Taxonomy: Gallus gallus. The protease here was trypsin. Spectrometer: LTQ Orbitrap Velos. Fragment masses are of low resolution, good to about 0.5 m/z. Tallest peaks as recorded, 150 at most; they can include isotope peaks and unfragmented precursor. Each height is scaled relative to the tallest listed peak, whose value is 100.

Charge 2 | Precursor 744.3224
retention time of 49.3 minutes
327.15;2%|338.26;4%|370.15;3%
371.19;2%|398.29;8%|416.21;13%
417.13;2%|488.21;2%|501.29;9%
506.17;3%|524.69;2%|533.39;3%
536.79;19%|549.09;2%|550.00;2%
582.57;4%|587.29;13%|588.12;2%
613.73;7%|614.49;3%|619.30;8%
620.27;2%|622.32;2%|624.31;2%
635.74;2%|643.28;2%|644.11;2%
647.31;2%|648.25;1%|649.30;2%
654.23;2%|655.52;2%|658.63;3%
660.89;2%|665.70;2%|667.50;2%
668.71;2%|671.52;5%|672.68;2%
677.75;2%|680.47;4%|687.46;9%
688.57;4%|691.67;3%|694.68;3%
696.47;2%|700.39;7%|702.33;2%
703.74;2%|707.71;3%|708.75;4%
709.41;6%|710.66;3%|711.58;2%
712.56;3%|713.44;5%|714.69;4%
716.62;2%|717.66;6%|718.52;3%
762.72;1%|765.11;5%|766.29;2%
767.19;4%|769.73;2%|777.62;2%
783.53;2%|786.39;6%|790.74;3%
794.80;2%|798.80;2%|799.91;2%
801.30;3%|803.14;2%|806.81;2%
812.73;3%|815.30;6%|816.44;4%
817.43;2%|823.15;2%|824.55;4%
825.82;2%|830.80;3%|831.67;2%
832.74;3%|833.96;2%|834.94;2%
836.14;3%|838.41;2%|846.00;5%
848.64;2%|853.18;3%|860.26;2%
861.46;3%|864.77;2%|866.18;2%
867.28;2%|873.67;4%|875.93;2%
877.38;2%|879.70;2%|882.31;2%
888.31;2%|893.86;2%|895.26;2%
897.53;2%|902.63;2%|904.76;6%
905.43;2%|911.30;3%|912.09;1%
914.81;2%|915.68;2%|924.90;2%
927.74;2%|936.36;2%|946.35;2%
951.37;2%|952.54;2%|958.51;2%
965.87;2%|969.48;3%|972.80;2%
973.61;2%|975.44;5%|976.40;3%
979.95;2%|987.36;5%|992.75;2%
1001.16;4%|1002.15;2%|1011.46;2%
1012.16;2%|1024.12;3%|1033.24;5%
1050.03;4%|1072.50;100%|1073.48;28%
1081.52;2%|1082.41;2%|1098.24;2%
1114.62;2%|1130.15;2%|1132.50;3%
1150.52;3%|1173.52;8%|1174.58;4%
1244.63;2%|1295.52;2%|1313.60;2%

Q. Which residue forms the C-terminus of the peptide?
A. Arginine (R).

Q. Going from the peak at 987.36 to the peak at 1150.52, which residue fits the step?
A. A gap of 163.16 fits tyrosine (Y), residue mass 163.06.

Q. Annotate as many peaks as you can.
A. 338.26 -> y2 +YR; 501.29 -> y3 +Y; 687.46 -> y4 +W; 975.44 -> y6 +C[Carbamidomethyl]Q; 1072.50 -> y7 +P; 536.79 -> y7++; 1173.52 -> y8 +T; 587.29 -> y8++; 1244.63 -> y9 +A; 416.21 -> b5; 801.30 -> b8 +PC[Carbamidomethyl]Q; 987.36 -> b9 +W; 1150.52 -> b10 +Y; 1313.60 -> b11 +Y; 398.29 -> b5-H2O; 969.48 -> b9-H2O; 1132.50 -> b10-H2O; 417.13 -> b5 isotope; 688.57 -> y4 isotope; 976.40 -> y6 isotope; 1073.48 -> y7 isotope; 1174.58 -> y8 isotope

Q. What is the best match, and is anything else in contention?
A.
- GADATPC[Carbamidomethyl]QWYYR (confident, 99%)

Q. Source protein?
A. Cytochrome c oxidase subunit 6B1 (LOC121108888, A0A8V0X6I3), residues 141 to 152.

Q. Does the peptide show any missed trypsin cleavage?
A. No site was missed.

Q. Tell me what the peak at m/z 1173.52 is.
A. The identity of the m/z 1173.52 peak is y8: the last 8 residues (TPCQWYYR), charge 1+.